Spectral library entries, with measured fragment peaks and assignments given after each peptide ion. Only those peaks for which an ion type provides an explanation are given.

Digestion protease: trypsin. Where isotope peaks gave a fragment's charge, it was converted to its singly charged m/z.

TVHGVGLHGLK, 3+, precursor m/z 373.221
• 110.071,99 (imm. H)
• 129.102,76 (y1-H2O)
• 130.086,32 (y1-NH3)
• 147.113,53 (y1)
• 173.128,100 (a2)
• 201.123,27 (b2)
• 227.643,9 (y4(2+))
• 260.197,15 (y2)
• 317.217,13 (y3)
• 338.181,70 (b3)
• 454.275,12 (y4)
• 624.385,14 (y6)
• 780.468,17 (y8)
• 917.530,83 (y9)
Conf.: 0.99

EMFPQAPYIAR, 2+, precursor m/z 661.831
• 101.072,4 (imm. Q)
• 120.081,27 (imm. F)
• 136.076,12 (imm. Y)
• 175.119,6 (y1)
• 233.095,21 (a2)
• 243.079,4 (b2-H2O)
• 261.090,20 (b2)
• 297.156,12 (int. PQA)
• 332.159,4 (int. APY)
• 373.186,3 (int. FPQ)
• 531.792,3 (y9(2+))
• 619.356,31 (y5)
• 690.394,31 (y6)
• 801.419,3 (y7-NH3)
• 818.456,15 (y7)
• 898.475,8 (y8-NH3)
• 915.504,100 (y8)
• 1062.581,4 (y9)
Conf.: 0.99

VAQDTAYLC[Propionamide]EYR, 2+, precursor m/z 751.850
• 101.071,47 (imm. Q)
• 136.076,27 (imm. Y)
• 143.118,28 (a2)
• 171.113,30 (b2)
• 175.119,41 (y1)
• 200.103,19 (int. AQ)
• 244.093,25 (int. QD)
• 282.144,11 (b3-NH3)
• 299.172,87 (b3)
• 315.130,15 (int. AQD)
• 338.182,21 (y2)
• 467.223,10 (y3)
• 641.270,58 (y4)
• 754.355,60 (y5)
• 917.418,100 (y6)
• 988.458,82 (y7)
• 1089.500,93 (y8)
• 1204.533,98 (y9)
• 1314.577,34 (y10-H2O)
• 1315.563,15 (y10-NH3)
• 1332.574,10 (y10)
Conf.: 0.90